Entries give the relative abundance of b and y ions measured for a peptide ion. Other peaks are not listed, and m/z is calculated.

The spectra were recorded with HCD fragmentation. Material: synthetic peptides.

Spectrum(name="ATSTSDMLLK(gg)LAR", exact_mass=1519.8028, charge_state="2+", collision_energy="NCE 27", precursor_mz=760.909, mz_values=[173.0921, 175.1190, 246.1561, 260.1241, 359.2401, 361.1718, 448.2038, 563.2308, 580.8264, 601.3780, 631.3503, 674.8663, 694.2712, 714.4621, 725.3901, 807.3553, 827.5461, 920.4393, 958.5866, 1073.6135, 1160.6456, 1162.5773, 1261.6932, 1275.6613, 1346.6985, 1348.7253], intensity_values=[30.0, 33.0, 45.0, 3.0, 56.0, 6.0, 4.0, 14.0, 10.0, 89.0, 18.0, 52.0, 11.0, 100.0, 19.0, 13.0, 84.0, 10.0, 58.0, 77.0, 99.0, 12.0, 33.0, 6.0, 5.0, 41.0], ion=["b2", "y1", "y2", "b3", "y3", "b4", "b5", "b6", "y9++", "y4", "y10++", "y11++", "b7", "y5", "y12++", "b8", "y6", "b9", "y7", "y8", "y9", "b10", "y10", "b11", "b12", "y11"])

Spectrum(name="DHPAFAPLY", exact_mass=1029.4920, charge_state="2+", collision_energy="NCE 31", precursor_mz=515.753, mz_values=[182.0812, 253.0931, 295.1652, 320.1479, 350.1459, 368.6743, 392.2180, 421.1830, 463.2551, 568.2514, 639.2885, 736.3413, 849.4254], intensity_values=[58.0, 14.0, 6.0, 5.0, 2.0, 10.0, 13.0, 8.0, 1.0, 17.0, 100.0, 6.0, 16.0], ion=["y1", "b2", "y2", "b6++", "b3", "b7++", "y3", "b4", "y4", "b5", "b6", "b7", "b8"])

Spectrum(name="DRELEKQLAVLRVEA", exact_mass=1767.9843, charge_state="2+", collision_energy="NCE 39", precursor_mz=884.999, mz_values=[272.1353, 318.1660, 401.1779, 450.2327, 474.2671, 506.7747, 514.2620, 542.2933, 587.3511, 591.8275, 643.3046, 648.3695, 686.4196, 726.4201, 757.4567, 771.3995, 775.9543, 827.4860, 840.4756, 870.5407, 899.4581, 998.5993, 1012.5422, 1083.5793, 1126.6942, 1182.6477, 1255.7368, 1368.8209, 1497.8635], intensity_values=[31.8, 2.3, 20.5, 6.8, 20.5, 9.1, 13.6, 13.6, 15.9, 6.8, 40.9, 6.8, 20.5, 25.0, 34.1, 18.2, 4.5, 100.0, 15.9, 36.4, 9.1, 31.8, 6.8, 11.4, 34.1, 6.8, 13.6, 6.8, 4.5], ion=["b2", "y3", "b3", "b7++", "y4", "b8++", "b4", "b9++", "y5", "b10++", "b5", "b11++", "y6", "b12++", "y7", "b6", "b13++", "y14++", "b14++", "y8", "b7", "y9", "b8", "b9", "y10", "b10", "y11", "y12", "y13"])

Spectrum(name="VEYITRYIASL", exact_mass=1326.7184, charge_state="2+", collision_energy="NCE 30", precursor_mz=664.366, mz_values=[132.1019, 219.1339, 229.1183, 290.1711, 381.7109, 392.1816, 463.2425, 505.2657, 519.7845, 555.3031, 566.3184, 722.4196, 762.4145, 823.4672, 925.4778, 936.5513, 1038.5619, 1099.6146, 1109.5990, 1196.6310, 1228.6572], intensity_values=[26.0, 70.0, 100.0, 12.0, 9.0, 31.0, 6.0, 4.0, 1.0, 2.0, 1.0, 10.0, 14.0, 56.0, 27.0, 40.0, 38.0, 98.0, 47.0, 12.0, 12.0], ion=["y1", "y2", "b2", "y3", "b6++", "b3", "b7++", "b4", "b8++", "b9++", "y5", "y6", "b6", "y7", "b7", "y8", "b8", "y9", "b9", "b10", "y10"])

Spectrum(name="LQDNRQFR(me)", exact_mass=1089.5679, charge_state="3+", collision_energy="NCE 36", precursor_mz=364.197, mz_values=[189.1346, 310.6850, 336.2030, 367.7065, 425.2199, 464.2616, 489.2492], intensity_values=[52.0, 6.0, 26.0, 100.0, 30.0, 26.0, 33.0], ion=["y1", "y4++", "y2", "y5++", "y6++", "y3", "y7++"])

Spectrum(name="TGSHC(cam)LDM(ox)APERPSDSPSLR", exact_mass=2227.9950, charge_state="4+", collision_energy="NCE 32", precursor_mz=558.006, mz_values=[159.0764, 175.1190, 236.6475, 375.2350, 383.1674, 386.1581, 414.2142, 459.6758, 472.2878, 507.7700, 543.1980, 559.3198, 572.2913, 620.8177, 656.3362, 661.9719, 709.9897, 729.8539, 771.3090, 787.3674, 835.8485, 858.4316, 918.3444, 923.9247, 989.3815], intensity_values=[2.0, 4.0, 4.0, 4.0, 1.0, 9.0, 10.0, 8.0, 8.0, 4.0, 3.0, 16.0, 6.0, 100.0, 21.0, 1.0, 3.0, 5.0, 12.0, 2.0, 2.0, 5.0, 3.0, 2.0, 1.0], ion=["b2", "y1", "y4++", "y3", "b4", "b7++", "y11+++", "b8++", "y4", "y9++", "b5", "y5", "y10++", "y11++", "y12++", "y17+++", "y19+++", "y13++", "b7", "y14++", "b15++", "y8", "b8", "y16++", "b9"])

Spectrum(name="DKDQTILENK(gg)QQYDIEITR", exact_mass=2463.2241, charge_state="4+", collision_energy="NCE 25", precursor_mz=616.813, mz_values=[175.1190, 244.1292, 276.1666, 294.6348, 316.1923, 351.1768, 359.1561, 389.2507, 407.7189, 455.2375, 472.2402, 487.2147, 518.2933, 583.2960, 588.2624, 631.3774, 650.3306, 701.3464, 704.3650, 714.3599, 746.4043, 761.3864, 778.3892, 814.4305, 825.9077, 882.4498, 909.4677, 917.4343, 943.4731, 973.9763, 1037.5262, 1038.4977, 1057.5160, 1165.5848], intensity_values=[9.0, 3.0, 17.0, 6.0, 7.0, 9.0, 3.0, 46.0, 5.0, 5.0, 4.0, 9.0, 100.0, 4.0, 48.0, 52.0, 9.0, 60.0, 14.0, 12.0, 69.0, 26.0, 32.0, 18.0, 21.0, 49.0, 36.0, 39.0, 12.0, 4.0, 12.0, 8.0, 5.0, 7.0], ion=["y1", "b2", "y2", "b5++", "y5++", "b6++", "b3", "y3", "b7++", "y7++", "b8++", "b4", "y4", "y9++", "b5", "y5", "b10++", "b6", "y10++", "b11++", "y6", "y11++", "b12++", "b7", "y12++", "y13++", "y7", "b14++", "b8", "b15++", "y8", "b16++", "b9", "y9"])

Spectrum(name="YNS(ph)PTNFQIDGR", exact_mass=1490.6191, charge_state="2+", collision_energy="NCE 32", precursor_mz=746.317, mz_values=[175.1190, 232.1404, 278.1135, 347.1674, 445.1119, 460.2514, 524.2645, 588.3100, 735.3784, 757.2552, 849.4213, 950.4690, 1047.5217, 1214.5201], intensity_values=[7.0, 85.0, 29.0, 36.0, 22.0, 35.0, 20.0, 46.0, 65.0, 2.0, 54.0, 26.0, 100.0, 4.0], ion=["y1", "y2", "b2", "y3", "b3", "y4", "y9++", "y5", "y6", "b6", "y7", "y8", "y9", "y10"])

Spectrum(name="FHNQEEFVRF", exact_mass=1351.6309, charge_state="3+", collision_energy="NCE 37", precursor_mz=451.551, mz_values=[166.0863, 264.1217, 284.6657, 285.1346, 322.1874, 399.1775, 421.2558, 527.2361, 568.3242, 656.2787, 697.3668, 785.3213, 826.4094], intensity_values=[23.0, 1.0, 2.0, 83.0, 34.0, 37.0, 100.0, 21.0, 85.0, 10.0, 31.0, 3.0, 2.0], ion=["y1", "b4++", "y4++", "b2", "y2", "b3", "y3", "b4", "y4", "b5", "y5", "b6", "y6"])

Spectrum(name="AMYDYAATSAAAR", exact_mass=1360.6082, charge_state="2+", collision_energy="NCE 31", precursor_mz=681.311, mz_values=[175.1190, 203.0849, 246.1561, 317.1932, 366.1482, 388.2303, 441.2274, 475.2623, 481.1751, 576.3100, 644.2385, 647.3471, 715.2756, 718.3842, 881.4476, 996.4745, 1159.5378], intensity_values=[10.0, 34.0, 3.0, 5.0, 5.0, 10.0, 2.0, 19.0, 18.0, 46.0, 4.0, 91.0, 3.0, 100.0, 56.0, 63.0, 48.0], ion=["y1", "b2", "y2", "y3", "b3", "y4", "y9++", "y5", "b4", "y6", "b5", "y7", "b6", "y8", "y9", "y10", "y11"])

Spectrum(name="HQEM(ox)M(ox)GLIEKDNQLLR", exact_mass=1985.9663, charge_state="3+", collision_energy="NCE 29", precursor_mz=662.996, mz_values=[175.1190, 266.1248, 271.6050, 288.2030, 345.1227, 373.6335, 395.1674, 401.2871, 430.1755, 443.7589, 508.2802, 529.3456, 542.2028, 564.8222, 643.3886, 672.7997, 723.3927, 746.2596, 758.4155, 796.9104, 850.3925, 859.3437, 861.4317, 886.5105, 925.4609, 972.4277, 1015.5531, 1101.4703, 1128.6372], intensity_values=[42.0, 46.0, 7.0, 11.0, 22.0, 35.0, 7.0, 7.0, 10.0, 45.0, 18.0, 9.0, 6.0, 22.0, 45.0, 10.0, 10.0, 43.0, 74.0, 6.0, 5.0, 34.0, 37.0, 54.0, 26.0, 15.0, 100.0, 12.0, 30.0], ion=["y1", "b2", "b4++", "y2", "b5++", "b6++", "b3", "y3", "b7++", "y7++", "y8++", "y4", "b4", "y9++", "y5", "b11++", "y12++", "b6", "y6", "y13++", "b14++", "b7", "y14++", "y7", "y15++", "b8", "y8", "b9", "y9"])